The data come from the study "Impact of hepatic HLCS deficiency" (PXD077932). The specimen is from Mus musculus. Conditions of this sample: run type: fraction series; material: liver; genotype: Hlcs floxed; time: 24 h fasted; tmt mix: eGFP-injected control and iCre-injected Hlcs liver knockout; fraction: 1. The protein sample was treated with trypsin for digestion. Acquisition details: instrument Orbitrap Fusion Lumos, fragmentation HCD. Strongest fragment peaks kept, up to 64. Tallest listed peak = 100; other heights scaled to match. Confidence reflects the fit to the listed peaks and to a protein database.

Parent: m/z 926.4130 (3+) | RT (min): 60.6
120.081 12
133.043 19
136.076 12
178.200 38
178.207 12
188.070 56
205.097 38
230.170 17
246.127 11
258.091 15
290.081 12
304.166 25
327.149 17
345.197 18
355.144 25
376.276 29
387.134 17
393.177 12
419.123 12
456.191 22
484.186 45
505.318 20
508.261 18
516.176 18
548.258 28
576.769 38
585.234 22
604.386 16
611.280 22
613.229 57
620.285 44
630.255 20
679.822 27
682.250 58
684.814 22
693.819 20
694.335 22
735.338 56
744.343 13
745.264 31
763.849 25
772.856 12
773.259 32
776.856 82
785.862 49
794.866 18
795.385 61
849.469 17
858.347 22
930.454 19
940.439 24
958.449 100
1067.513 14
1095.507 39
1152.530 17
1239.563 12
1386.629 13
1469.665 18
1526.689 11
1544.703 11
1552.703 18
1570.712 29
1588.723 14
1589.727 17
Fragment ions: immonium F (120.081); immonium C(cam) (133.043); immonium Y (136.076); y1 (205.097); whole tag (230.170); int. PC(+57.02) (258.091); int. C(+57.02)E (290.081); y2 (304.166); b1 (345.197); int. PPC(+57.02) (355.144); int. PC(+57.02)E (387.134); int. GSFT (393.177); int. C(+57.02)EE (419.123); int. TPPC(+57.02) (456.191); int. PPC(+57.02)E (484.186); b2 (508.261); int. PC(+57.02)EE (516.176); b6^2+ (548.258); b7^2+ (576.769); b8-H2O^2+ (611.280); int. PPC(+57.02)EE (613.229); b8^2+ (620.285); b9-H2O^2+ (684.814); b9^2+ (693.819); b3 (694.335); b10-H2O^2+ (735.338); b10^2+ (744.343); int. PPC(+57.02)EEC(+57.02) (773.259); b11-H2O^2+ (785.862); b11^2+ (794.866); b4 (795.385); a5 (930.454); b5-H2O (940.439); b5 (958.449); a6 (1067.513); b6 (1095.507); b7 (1152.530); b8 (1239.563); b9 (1386.629); b10-H2O (1469.665); b11-H2O (1570.712); b11 (1588.723); b11 iso1 (1589.727)
ID: (+229.16)-DYWTYHGSFTTPPC(+57.02)EEC(+57.02)IVW 0.99
Molecular formula: C125[13C]4H174N27[15N]O37S2 | Monoisotopic mass: 2776.2141 Da | Peptide ends: one end was not made by the enzyme | Order taken from the database: P12-I18